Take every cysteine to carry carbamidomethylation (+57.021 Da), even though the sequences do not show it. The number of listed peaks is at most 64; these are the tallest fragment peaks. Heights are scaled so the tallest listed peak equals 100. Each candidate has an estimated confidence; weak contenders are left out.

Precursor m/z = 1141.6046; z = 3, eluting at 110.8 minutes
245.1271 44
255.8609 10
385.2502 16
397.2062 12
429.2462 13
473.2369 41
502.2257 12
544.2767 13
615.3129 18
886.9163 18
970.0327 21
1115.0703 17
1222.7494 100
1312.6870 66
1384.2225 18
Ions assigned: y3 +PLR 385.2502 | y11 1222.7494 | y18++ 970.0327 | y25++ 1312.6870 | b4 429.2462 | internal PF 245.1271 | internal PALD 397.2062 | internal PFLD 473.2369 | internal PFLDA 544.2767 | internal PFLDAA 615.3129
Best match: AIPFLDAAPALDGTMPGDKGFDPLLLSNTVPLR
Posterior probability: 0.60
Other candidates: none found
Measured neutral mass: 3421.792 Da

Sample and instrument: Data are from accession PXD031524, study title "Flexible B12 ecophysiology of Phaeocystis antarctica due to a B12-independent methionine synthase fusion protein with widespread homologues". The sample comes from Phaeocystis antarctica. Protease: trypsin. Note that the instrument was Q Exactive.